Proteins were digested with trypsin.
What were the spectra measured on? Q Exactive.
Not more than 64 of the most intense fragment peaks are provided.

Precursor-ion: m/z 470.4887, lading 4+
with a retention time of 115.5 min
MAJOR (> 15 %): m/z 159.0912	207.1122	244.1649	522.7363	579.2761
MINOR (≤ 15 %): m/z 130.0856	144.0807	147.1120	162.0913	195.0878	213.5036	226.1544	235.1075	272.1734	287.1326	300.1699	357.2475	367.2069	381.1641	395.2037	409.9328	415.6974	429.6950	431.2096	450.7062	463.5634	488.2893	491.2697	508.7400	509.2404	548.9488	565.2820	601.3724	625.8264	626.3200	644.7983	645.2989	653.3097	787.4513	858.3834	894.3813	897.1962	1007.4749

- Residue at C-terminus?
  K, that is, lysine.

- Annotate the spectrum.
  147.1120 = y1, 244.1649 = y2, 357.2475 = y3, 488.2893 = y4, 601.3724 = y5, 787.4513 = y6, 491.2697 = y8^2, 548.9488 = y15^3, 235.1075 = b2, 130.0856 = y1-17, 226.1544 = y2-18, 207.1122 = a2, 195.0878 = internal HG, 272.1734 = internal WI-28, 300.1699 = internal WI, 381.1641 = internal GHW, 395.2037 = internal SGLH, 431.2096 = internal WIM, 159.0912 = immonium W

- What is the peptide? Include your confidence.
  SFSGLHGPDGHWIMLPK 99%

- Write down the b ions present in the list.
  b2.